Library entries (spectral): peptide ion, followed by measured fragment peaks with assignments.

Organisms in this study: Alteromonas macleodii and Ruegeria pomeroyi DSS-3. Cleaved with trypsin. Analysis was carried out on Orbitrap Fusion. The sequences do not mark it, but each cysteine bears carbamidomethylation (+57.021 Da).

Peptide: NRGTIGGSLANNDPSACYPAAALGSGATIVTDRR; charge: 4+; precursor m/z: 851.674
166.11	65	y2++
175.12	124	y1+
185.09	72	int. PS
229.09	85	int. NN
238.12	76	?
240.13	68	int. PAA
271.15	60	b2+
311.17	63	int. PAAA
331.22	319	y2+
344.12	100	int. NND
415.16	84	int. ANND
416.16	86	int. PSAC
429.22	71	b4+
514.31	63	a5+
542.30	164	b5+
599.33	67	b6+
635.81	60	b13++
656.35	80	b7+
694.38	74	y14++
712.03	160	y21+++
725.37	157	b8-H2O+
729.90	69	y15++
743.38	289	b8+
778.43	921	y16++
828.47	168	a9+
856.46	274	b9+
859.96	266	y17++
899.50	109	a10+
927.50	298	b10+
939.98	359	y18++
975.50	218	y19++
1019.01	216	y20++
1041.54	104	b11+
1058.54	91	?
1067.54	999	y21++
1125.05	80	y22++
1155.58	88	b12+
1182.58	61	?
1253.59	94	b13-NH3+
1270.61	511	b13+
ID confidence: 99%

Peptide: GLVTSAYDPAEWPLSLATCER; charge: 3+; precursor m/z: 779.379
159.09	771	imm. W
167.08	275	?
169.10	163	int. PA
171.11	280	b2+
175.12	316	y1+
183.15	312	int. PL-CO
185.09	220	?
199.11	229	?
201.12	507	int. VT
211.14	228	int. PL
227.10	375	?
229.12	339	?
233.10	234	?
243.08	155	?
270.18	166	b3+
284.12	195	int. DPA
298.10	169	?
298.14	268	int. PAE
369.14	186	?
371.14	217	?
373.13	167	?
389.21	154	?
486.16	164	?
565.24	265	y4+
636.27	444	y5+
658.83	182	?
659.34	217	?
676.36	179	?
694.35	398	?
743.88	220	?
749.36	206	y6+
836.39	654	y7+
852.94	203	?
859.42	190	?
861.98	238	?
949.48	259	y8+
975.48	197	b10+
1046.53	999	y9+
1132.58	153	?
1232.61	172	y10+
ID confidence: 99%